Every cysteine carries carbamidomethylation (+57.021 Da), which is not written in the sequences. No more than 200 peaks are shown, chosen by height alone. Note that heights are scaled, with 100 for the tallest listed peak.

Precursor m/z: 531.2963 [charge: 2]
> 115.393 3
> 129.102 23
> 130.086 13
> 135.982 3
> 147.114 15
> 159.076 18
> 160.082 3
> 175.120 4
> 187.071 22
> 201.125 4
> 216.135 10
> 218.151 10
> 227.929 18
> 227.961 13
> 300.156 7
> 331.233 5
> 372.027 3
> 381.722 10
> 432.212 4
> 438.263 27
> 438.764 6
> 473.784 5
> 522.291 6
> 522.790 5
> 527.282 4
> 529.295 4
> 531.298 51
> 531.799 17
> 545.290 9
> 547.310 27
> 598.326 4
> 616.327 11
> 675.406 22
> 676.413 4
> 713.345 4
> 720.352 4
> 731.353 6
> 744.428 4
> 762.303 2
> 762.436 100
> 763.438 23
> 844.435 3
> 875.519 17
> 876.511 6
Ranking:
1. DAISKSELAK	99%
Modifications: none | Molecular formula: C45H80N12O17 | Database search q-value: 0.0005 | Species: Mus musculus | Cleavage: one end was not made by the enzyme | Residues whose order the peaks leave open: S6-E7
Peak identities:
129.10,y(1)-H2O
130.09,y(1)-NH3
147.11,y(1)
159.08,a(2)
187.07,b(2)
201.13,y(2)-NH3
216.14,int SK
218.15,y(2)
300.16,b(3)
331.23,y(3)
381.72,y(7) 2+
432.21,int SKSE
438.26,y(8) 2+
438.76,y(8) 2+ isotope
473.78,y(9) 2+
522.29,precursor-H2O 2+
522.79,precursor-H2O 2+ isotope
529.30,y(5)-H2O
531.30,precursor 2+
531.80,precursor 2+ isotope
547.31,y(5)
675.41,y(6)
676.41,y(6) isotope
713.35,b(7)-H2O
731.35,b(7)
744.43,y(7)-H2O
762.44,y(7)
763.44,y(7) isotope
844.44,b(8)
875.52,y(8)

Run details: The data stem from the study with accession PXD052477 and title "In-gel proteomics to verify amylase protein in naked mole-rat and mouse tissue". The study covers Mus musculus and Heterocephalus glaber. Conditions of this sample: extract: in-gel tryptic digest. Proteolysis: trypsin. How were the spectra acquired? On Orbitrap Exploris 480, using HCD.